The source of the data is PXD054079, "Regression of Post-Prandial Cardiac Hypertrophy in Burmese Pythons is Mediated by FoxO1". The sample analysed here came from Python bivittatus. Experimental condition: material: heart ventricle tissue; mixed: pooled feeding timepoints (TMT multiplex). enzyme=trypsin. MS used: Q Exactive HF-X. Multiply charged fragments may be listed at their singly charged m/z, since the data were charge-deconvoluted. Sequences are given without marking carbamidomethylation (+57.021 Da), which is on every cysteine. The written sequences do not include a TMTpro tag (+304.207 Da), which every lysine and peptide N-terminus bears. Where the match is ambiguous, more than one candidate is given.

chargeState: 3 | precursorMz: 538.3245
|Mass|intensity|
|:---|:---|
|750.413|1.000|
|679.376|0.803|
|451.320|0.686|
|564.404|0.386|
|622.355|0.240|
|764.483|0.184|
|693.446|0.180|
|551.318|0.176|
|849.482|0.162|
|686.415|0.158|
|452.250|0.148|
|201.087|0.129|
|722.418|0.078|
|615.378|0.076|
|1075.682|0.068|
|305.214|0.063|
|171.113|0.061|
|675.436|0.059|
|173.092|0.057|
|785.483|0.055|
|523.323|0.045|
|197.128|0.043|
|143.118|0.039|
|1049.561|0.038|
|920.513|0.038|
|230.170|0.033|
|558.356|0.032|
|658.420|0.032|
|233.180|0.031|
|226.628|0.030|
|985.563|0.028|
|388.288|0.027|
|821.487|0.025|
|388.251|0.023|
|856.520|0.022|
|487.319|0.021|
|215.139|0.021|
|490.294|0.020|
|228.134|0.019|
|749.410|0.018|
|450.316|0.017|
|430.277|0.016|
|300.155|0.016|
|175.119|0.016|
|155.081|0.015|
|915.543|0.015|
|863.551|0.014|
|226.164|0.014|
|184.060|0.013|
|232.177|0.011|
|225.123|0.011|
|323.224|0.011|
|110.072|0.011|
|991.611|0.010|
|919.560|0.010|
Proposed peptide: M[Oxidation]VAGAVAELK
Posterior probability: 0.99
Other contenders: none
PTMs: oxidation on M1
Formula: C59[13C]14H127N13[15N]4O20S
Mass error: +0.1 ppm
Protein match: Malate dehydrogenase (MDH2, A0A9F2WB68)
Residues: 315-324
Protein's organism: Python bivittatus
Interpreted peaks: 750.413: b5, 679.376: b4, 451.320: y1, 564.404: y2, 622.355: b3, 764.483: y4, 693.446: y3, 551.318: b2, 849.482: b6, 686.415: b5-CH4SO, 452.250: b1, 201.087: internal-AE, 722.418: a5, 615.378: b4-CH4SO, 305.214: intact tag, 171.113: internal-VA, 675.436: y3-H2O, 173.092: internal-AE-CO, 785.483: b6-CH4SO, 523.323: a2, 143.118: internal-VA-CO, 1049.561: b8, 920.513: b7, 558.356: b3-CH4SO, 985.563: b8-CH4SO, 821.487: a6, 856.520: b7-CH4SO, 487.319: b2-CH4SO, 228.134: internal-VAG, 300.155: internal-VAE, 863.551: y5, 226.164: y1²⁺, 991.611: y7